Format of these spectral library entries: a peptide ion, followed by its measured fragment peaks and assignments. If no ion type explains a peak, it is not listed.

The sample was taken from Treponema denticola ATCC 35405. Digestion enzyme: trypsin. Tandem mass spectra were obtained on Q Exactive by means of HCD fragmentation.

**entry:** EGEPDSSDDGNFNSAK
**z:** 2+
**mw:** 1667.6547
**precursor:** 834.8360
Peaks
120.0810 : 11 (imm(F));
129.1024 : 28 (y1-H2O);
130.0866 : 19 (y1-NH3);
147.1132 : 32 (y1);
157.0612 : 6 (internal SS-H2O);
159.0769 : 12 (a2);
169.0610 : 57 (b2-H2O);
175.0717 : 7 (internal SS);
185.0924 : 43 (internal PD-CO);
187.0715 : 38 (b2);
202.0828 : 5 (internal NS);
203.0662 : 10 (internal DS);
209.0924 : 16 (internal EP-H2O);
213.0872 : 100 (internal PD);
218.1497 : 17 (y2);
227.1030 : 10 (internal EP);
262.1189 : 7 (internal NF);
282.1087 : 13 (internal PDS-H2O);
298.1029 : 17 (b3-H2O);
300.1192 : 34 (internal PDS);
305.1822 : 35 (y3);
316.1120 : 9 (b3);
349.1514 : 15 (internal FNS);
402.1989 : 9 (y4-NH3);
419.2256 : 39 (y4);
502.1815 : 18 (internal PDSSD);
566.2938 : 29 (y5);
617.2062 : 13 (internal PDSSDD);
668.2776 : 7 (y13-H2O(2+));
668.7747 : 8 (y13-NH3(2+));
677.2818 : 20 (y13(2+));
680.3372 : 9 (y6);
720.3359 : 8 (y7-NH3);
737.3596 : 48 (y7);
852.3846 : 32 (y8);
967.4130 : 30 (y9);
1037.4189 : 5 (y10-NH3);
1054.4451 : 27 (y10);
1141.4774 : 41 (y11);
1238.4922 : 7 (y12-H2O);
1239.4862 : 8 (y12-NH3);
1256.5056 : 35 (y12);
1353.5555 : 20 (y13)
$$$$
Confidence: 99%

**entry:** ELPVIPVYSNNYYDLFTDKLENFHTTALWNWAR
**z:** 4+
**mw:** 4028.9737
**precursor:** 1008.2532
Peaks
120.0811 : 6 (imm(F));
136.0759 : 17 (imm(Y));
159.0919 : 5 (imm(W));
169.1338 : 90 (internal PV-CO);
175.1192 : 7 (y1);
197.1288 : 100 (internal PV);
202.0827 : 3 (internal SN);
211.1441 : 4 (internal LP);
215.1392 : 16 (a2);
225.1236 : 2 (b2-H2O);
229.0935 : 3 (internal NN);
243.1342 : 13 (b2);
246.1561 : 3 (y2);
249.1233 : 2 (internal FT);
251.1022 : 2 (internal YS);
279.0966 : 2 (internal YD);
310.2128 : 16 (internal LPV);
316.1257 : 3 (internal SNN);
322.1768 : 9 (b3-H2O);
340.1871 : 10 (b3);
360.1924 : 8 (internal PVY);
411.2614 : 4 (a4);
421.2452 : 7 (b4-H2O);
432.2360 : 4 (y3);
439.2555 : 16 (b4);
442.1600 : 2 (internal YYD);
447.2258 : 3 (internal PVYS);
479.1888 : 4 (internal YSNN);
524.3474 : 2 (a5);
546.2799 : 5 (y4);
552.3409 : 3 (b5);
675.3094 : 2 (internal PVYSNN);
732.3585 : 8 (y5);
845.4432 : 5 (y6);
916.4800 : 6 (y7);
943.9897 : 4 (y15(2+));
1017.5295 : 10 (y8);
1052.0248 : 2 (y17(2+));
1118.5767 : 13 (y9);
1125.5562 : 4 (y18(2+));
1182.0966 : 3 (y19(2+));
1239.6202 : 3 (y20(2+));
1255.6353 : 10 (y10);
1321.1521 : 3 (y21(2+));
1402.6968 : 5 (y11);
1516.7472 : 5 (y12);
1645.7906 : 5 (y13);
1758.8677 : 3 (y14)
$$$$
Confidence: 99%

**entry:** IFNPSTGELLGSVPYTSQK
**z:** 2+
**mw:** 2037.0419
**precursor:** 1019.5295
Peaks
120.0810 : 22 (imm(F));
129.1024 : 10 (y1-H2O);
130.0865 : 4 (y1-NH3);
136.0759 : 6 (imm(Y));
147.1131 : 6 (y1);
157.0974 : 4 (internal PS-CO);
159.0765 : 4 (internal TG);
167.0818 : 5 (internal PS-H2O);
185.0924 : 5 (internal PS);
187.0716 : 12 (internal GE);
212.1033 : 8 (internal NP);
216.0981 : 4 (internal SQ);
233.1295 : 8 (internal PY-CO);
233.1650 : 27 (a2);
257.1617 : 4 (y2-H2O);
258.1447 : 9 (y2-NH3);
261.1235 : 10 (internal PY);
261.1597 : 21 (b2);
262.1189 : 11 (internal FN);
268.1295 : 10 (internal PST-H2O);
275.1712 : 6 (y2);
281.1248 : 4 (internal NPS-H2O);
286.1395 : 4 (internal PST);
288.1190 : 6 (internal TGE);
299.1354 : 4 (internal NPS);
300.1560 : 4 (internal GEL);
344.1602 : 5 (internal PYT-H2O);
362.1692 : 7 (internal PYT);
362.2040 : 17 (y3);
375.2028 : 9 (b3);
449.2058 : 4 (internal PYTS);
463.2517 : 22 (y4);
472.2043 : 14 (internal PSTGE);
577.2615 : 7 (internal PYTSQ);
585.2886 : 11 (internal PSTGEL);
626.3145 : 5 (y5);
705.3577 : 9 (y6-H2O);
723.3679 : 100 (y6);
822.4366 : 8 (y7);
909.4680 : 5 (y8);
966.4901 : 24 (y9);
1079.5746 : 11 (y10);
1192.6610 : 5 (y11);
1378.7207 : 4 (y13)
$$$$
Confidence: 99%

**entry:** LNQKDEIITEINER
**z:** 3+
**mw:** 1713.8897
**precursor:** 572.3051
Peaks
158.0926 : 7 (y1-NH3);
175.1192 : 41 (y1);
187.1447 : 7 (internal IT-CO);
197.1288 : 14 (internal IT-H2O);
203.1028 : 15 (internal TE-CO);
211.1083 : 7 (b2-NH3);
215.1390 : 12 (internal IT);
226.0828 : 4 (internal NE-H2O);
228.1348 : 17 (b2);
231.0977 : 17 (internal TE);
243.1089 : 6 (internal NQ);
244.0926 : 9 (internal NE);
245.0763 : 7 (internal DE);
287.1357 : 4 (y2-NH3);
304.1617 : 9 (y2);
339.1651 : 6 (b3-NH3);
344.1826 : 4 (internal ITE);
356.1949 : 10 (b3);
358.1616 : 6 (internal DEI);
401.1780 : 17 (y3-NH3);
418.2048 : 25 (y3);
486.2603 : 6 (internal KDEI);
514.2608 : 6 (y4-NH3);
531.2894 : 54 (y4);
581.3057 : 5 (b5-H2O);
599.3176 : 10 (b5);
642.3275 : 7 (y5-H2O);
660.3320 : 40 (y5);
711.3303 : 8 (b6-NH3);
744.3547 : 4 (y6-NH3);
761.3797 : 100 (y6);
824.4180 : 5 (b7-NH3);
874.4631 : 23 (y7)
$$$$
Confidence: 99%